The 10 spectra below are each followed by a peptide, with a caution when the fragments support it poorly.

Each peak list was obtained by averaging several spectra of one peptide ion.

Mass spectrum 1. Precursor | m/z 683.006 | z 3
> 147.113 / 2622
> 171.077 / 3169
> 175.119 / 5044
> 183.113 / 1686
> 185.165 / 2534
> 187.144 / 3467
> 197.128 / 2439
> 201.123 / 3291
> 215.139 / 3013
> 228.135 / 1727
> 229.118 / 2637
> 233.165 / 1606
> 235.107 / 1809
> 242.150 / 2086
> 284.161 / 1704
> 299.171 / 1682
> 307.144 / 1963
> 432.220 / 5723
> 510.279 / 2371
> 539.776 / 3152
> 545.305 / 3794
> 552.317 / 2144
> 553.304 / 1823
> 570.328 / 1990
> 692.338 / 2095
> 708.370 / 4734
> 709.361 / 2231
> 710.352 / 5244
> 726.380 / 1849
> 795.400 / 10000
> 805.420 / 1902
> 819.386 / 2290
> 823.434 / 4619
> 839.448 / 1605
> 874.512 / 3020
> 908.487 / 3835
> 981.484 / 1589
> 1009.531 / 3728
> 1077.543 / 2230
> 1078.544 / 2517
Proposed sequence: ITINYFAM[+15.9949]PPSTFGAIC[+57.0215]K
Confidence: high, 90%
Fragment ions:
- y_1, 147.11
- y_2, 307.14
- y_10, 1077.54
- b_2, 215.14
- b_7, 823.43
- b_2-H2O, 197.13
- b_7-H2O, 805.42
- a_2, 187.14
- y_10 M+1, 1078.54

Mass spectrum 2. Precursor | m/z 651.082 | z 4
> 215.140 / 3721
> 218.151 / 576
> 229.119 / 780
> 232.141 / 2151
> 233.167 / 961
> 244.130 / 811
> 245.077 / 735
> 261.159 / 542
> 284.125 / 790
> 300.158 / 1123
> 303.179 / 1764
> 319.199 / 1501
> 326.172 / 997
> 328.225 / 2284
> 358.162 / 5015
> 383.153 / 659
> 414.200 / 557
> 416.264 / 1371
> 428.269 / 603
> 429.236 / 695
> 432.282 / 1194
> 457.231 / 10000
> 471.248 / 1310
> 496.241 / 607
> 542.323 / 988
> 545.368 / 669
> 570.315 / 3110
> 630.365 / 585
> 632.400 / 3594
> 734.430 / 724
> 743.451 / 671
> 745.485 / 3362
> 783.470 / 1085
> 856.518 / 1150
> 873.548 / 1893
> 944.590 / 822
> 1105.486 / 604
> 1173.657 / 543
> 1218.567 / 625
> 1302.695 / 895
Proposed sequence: VNGELVDAC[+57.0215]DLIENDAQLSIITAK
Confidence: high, 90%
Fragment ions:
- y_2, 218.15
- y_3, 319.20
- y_4, 432.28
- y_5, 545.37
- y_6, 632.40
- y_7, 745.49
- y_8, 873.55
- y_9, 944.59
- y_11, 1173.66
- y_12, 1302.70
- y_8-NH3, 856.52
- y_8-H2O 2+, 428.27
- b_4-NH3, 383.15
- b_5-NH3, 496.24
- internal GEL, 300.16
- internal IIT, 328.23
- internal NGEL, 414.20
- internal ELVD, 457.23
- internal DLIE, 471.25

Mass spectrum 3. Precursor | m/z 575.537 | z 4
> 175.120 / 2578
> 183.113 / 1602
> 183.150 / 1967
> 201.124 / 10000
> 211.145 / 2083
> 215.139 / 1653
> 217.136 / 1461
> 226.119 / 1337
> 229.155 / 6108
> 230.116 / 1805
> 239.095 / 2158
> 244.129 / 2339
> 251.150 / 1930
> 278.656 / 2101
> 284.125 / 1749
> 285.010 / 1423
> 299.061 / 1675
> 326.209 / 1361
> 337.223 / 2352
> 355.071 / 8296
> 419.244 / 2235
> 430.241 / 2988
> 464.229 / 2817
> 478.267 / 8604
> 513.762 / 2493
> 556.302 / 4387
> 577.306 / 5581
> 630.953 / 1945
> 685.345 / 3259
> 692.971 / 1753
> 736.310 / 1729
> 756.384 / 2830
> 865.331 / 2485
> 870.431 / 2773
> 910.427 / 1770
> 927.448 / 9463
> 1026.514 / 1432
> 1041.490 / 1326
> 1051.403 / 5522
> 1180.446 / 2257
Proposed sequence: KVEADCRATLGEVGNAEHMLR
Confidence: high, 90%
Fragment ions:
- y_1, 175.12
- y_3, 419.24
- y_4, 556.30
- y_4 2+, 278.66
- y_5, 685.35
- y_6, 756.38
- y_7, 870.43
- y_8, 927.45
- y_8 2+, 464.23
- y_9, 1026.51
- y_9 2+, 513.76
- y_8-NH3, 910.43
- b_2-NH3, 211.15

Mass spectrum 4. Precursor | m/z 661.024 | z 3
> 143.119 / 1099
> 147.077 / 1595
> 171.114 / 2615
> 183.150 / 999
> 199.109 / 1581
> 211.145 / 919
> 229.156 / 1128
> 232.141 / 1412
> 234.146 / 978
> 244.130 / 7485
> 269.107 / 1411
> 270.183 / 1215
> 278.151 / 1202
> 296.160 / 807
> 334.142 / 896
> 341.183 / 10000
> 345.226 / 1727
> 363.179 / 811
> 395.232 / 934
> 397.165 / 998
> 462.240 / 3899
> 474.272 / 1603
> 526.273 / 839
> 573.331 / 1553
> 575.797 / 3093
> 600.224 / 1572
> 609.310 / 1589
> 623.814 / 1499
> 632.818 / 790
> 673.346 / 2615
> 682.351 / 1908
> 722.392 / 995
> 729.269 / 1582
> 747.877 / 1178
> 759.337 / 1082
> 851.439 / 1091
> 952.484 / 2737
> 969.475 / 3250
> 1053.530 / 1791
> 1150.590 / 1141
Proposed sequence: FAARSKVAPTTELFPMSK
Confidence: high, 90%
Fragment ions:
- y_2, 234.15
- y_4, 462.24
- y_5, 609.31
- y_6, 722.39
- y_7, 851.44
- y_8, 952.48
- y_9, 1053.53
- y_10, 1150.59
- y_10 2+, 575.80

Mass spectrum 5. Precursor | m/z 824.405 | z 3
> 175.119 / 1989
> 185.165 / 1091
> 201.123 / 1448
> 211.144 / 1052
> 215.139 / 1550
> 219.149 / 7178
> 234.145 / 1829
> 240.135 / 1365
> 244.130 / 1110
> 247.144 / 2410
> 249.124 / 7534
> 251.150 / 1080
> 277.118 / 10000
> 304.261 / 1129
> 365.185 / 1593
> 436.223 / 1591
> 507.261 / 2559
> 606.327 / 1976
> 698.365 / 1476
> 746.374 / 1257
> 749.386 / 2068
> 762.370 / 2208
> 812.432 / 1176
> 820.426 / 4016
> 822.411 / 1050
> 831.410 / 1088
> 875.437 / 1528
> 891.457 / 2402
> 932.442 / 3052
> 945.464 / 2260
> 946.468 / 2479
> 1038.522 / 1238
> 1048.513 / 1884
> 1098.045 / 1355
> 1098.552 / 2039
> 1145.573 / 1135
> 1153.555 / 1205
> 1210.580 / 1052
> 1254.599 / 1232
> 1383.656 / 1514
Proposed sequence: FEVGEGIEKVETDFAAE[+14.0157]VAAMSK
Confidence: very high, 99%
Fragment ions:
- y_2, 234.15
- y_3, 365.19
- y_4, 436.22
- y_5, 507.26
- y_6, 606.33
- y_7, 749.39
- y_8, 820.43
- y_9, 891.46
- y_10, 1038.52
- y_11, 1153.56
- y_12, 1254.60
- y_13, 1383.66
- y_20 2+, 1048.51
- y_21 2+, 1098.05
- b_2, 277.12
- y_18-H2O 2+, 946.47
- a_2, 249.12
- y_21 2+ M+1, 1098.55

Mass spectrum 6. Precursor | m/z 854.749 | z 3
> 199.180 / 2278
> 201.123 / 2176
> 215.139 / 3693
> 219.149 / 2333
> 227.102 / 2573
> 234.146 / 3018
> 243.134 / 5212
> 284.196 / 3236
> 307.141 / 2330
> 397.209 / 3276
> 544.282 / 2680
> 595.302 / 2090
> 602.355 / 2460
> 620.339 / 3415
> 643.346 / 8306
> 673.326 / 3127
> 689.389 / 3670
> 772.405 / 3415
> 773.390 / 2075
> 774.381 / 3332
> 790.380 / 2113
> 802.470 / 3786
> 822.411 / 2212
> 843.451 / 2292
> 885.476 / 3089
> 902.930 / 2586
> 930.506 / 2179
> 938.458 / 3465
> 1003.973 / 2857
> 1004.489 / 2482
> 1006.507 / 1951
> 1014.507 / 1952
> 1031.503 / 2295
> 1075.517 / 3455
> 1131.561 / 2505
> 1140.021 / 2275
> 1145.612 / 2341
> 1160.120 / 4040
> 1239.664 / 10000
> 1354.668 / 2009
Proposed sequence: GLIEE[+14.0157]MASAYEDPKEVIEFYSK
Confidence: moderate, 75%
Next best: GLIE[+14.0157]EMASAYEDPKEVIEFYSK (very low, 20%)
Same sequence; the site is what is uncertain.
Fragment ions for the leading candidate:
- y_2, 234.15
- y_3, 397.21
- y_4, 544.28
- y_5, 673.33
- y_7, 885.48
- y_8, 1014.51
- y_10, 1239.66
- y_10 2+, 620.34
- y_11, 1354.67
- y_15 2+, 902.93
- y_16 2+, 938.46
- y_17 2+, 1003.97
- y_18 2+, 1075.52
- y_19 2+, 1140.02
- b_3, 284.20
- internal IE-CO, 215.14
- internal IE, 243.13
- y_17 2+ M+1, 1004.49

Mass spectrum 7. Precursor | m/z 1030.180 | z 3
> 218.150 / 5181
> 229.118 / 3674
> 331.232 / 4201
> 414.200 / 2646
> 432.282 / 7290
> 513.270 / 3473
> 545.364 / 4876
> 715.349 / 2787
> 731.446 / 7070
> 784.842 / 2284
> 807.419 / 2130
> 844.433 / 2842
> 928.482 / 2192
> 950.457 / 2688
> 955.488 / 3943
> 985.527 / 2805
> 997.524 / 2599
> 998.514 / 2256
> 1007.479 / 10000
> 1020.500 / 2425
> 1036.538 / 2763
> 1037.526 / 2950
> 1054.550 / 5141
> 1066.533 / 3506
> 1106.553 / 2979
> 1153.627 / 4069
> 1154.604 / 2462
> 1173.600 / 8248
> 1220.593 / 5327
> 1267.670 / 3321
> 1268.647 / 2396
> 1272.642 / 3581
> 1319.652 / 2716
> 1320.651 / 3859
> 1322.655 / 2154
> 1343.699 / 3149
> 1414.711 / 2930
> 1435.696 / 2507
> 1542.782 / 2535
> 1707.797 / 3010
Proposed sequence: DIANVKGEQVVNIGSQDM[+15.9949]NDDVWLTLAK
Confidence: high, 90%
Fragment ions:
- y_2, 218.15
- y_3, 331.23
- y_4, 432.28
- y_5, 545.36
- y_6, 731.45
- b_2, 229.12
- b_4, 414.20
- b_5, 513.27
- b_9, 955.49
- b_10, 1054.55
- b_11, 1153.63
- b_12, 1267.67
- b_10-H2O, 1036.54
- b_10-NH3, 1037.53

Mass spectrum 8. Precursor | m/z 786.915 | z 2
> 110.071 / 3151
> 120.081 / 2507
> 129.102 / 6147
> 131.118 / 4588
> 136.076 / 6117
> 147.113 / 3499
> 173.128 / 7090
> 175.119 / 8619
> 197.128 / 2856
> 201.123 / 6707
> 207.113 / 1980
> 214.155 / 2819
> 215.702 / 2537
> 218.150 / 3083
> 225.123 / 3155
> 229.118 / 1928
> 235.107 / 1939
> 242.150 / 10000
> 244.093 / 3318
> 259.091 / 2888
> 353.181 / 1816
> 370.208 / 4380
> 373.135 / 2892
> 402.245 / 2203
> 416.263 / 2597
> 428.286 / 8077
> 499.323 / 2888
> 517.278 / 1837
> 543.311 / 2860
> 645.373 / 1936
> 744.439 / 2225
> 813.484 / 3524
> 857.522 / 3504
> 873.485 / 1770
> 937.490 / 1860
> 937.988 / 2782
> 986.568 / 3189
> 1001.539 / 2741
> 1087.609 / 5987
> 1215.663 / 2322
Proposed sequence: GGEELTEAEIKGALR
Confidence: very high, 99%
Fragment ions:
- y_1, 175.12
- y_4, 416.26
- y_8, 857.52
- y_9, 986.57
- y_10, 1087.61
- b_3, 244.09
- b_4, 373.14
- internal GAL, 242.15

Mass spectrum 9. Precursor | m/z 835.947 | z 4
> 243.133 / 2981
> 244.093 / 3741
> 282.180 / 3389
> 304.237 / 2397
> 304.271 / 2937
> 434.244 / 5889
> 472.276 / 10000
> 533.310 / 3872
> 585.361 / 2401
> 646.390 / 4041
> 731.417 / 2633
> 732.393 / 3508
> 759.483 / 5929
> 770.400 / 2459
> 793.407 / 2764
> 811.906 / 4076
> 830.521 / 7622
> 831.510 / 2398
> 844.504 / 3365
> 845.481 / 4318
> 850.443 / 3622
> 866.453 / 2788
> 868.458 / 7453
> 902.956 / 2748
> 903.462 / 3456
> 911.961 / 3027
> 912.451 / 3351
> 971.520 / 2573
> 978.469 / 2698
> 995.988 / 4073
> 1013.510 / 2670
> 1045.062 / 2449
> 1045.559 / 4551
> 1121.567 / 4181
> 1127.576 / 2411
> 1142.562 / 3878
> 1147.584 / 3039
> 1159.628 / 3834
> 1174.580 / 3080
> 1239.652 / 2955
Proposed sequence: GFPLASLYYFGRPVEELSLDQQALLVGMVK
Confidence: low, 60%
Fragment ions:
- y_4, 434.24
- y_5, 533.31
- y_6, 646.39
- y_7, 759.48
- y_8, 830.52
- internal PLA, 282.18

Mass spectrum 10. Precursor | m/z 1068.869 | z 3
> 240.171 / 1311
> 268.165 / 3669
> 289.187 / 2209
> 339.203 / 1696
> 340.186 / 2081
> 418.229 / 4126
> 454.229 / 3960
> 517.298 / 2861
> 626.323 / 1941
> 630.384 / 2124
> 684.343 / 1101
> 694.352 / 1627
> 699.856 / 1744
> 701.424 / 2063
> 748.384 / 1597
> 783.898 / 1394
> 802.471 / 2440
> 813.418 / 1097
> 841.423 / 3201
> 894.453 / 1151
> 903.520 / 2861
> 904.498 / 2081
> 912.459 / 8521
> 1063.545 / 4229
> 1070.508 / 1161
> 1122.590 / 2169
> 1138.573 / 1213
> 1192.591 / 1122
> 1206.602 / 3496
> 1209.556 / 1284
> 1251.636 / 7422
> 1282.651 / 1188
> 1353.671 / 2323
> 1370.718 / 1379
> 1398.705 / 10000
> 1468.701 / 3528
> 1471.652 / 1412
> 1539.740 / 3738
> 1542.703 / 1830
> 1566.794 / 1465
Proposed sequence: LDGASLHFAPLEFPAVADFE[+14.0157]C[+57.0215]TTALVEAAK
Confidence: very high, 98%
Fragment ions:
- y_3, 289.19
- y_4, 418.23
- y_5, 517.30
- y_6, 630.38
- y_7, 701.42
- y_8, 802.47
- y_9, 903.52
- y_10, 1063.55
- y_11, 1206.60
- y_12, 1353.67
- y_13, 1468.70
- y_14, 1539.74
- b_7, 694.35
- b_8, 841.42
- b_9, 912.46
- b_11, 1122.59
- b_12, 1251.64
- b_12 2+, 626.32
- b_13, 1398.71
- b_13 2+, 699.86
- b_14 2+, 748.38
- b_15, 1566.79
- b_15 2+, 783.90
- b_9-H2O, 894.45
- a_8, 813.42
- a_13, 1370.72
- internal PAV, 268.17
- internal PAVA, 339.20
- internal PLE, 340.19
- internal PAVAD, 454.23

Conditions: The sample analysed here came from Escherichia coli. Which fragmentation method? HCD.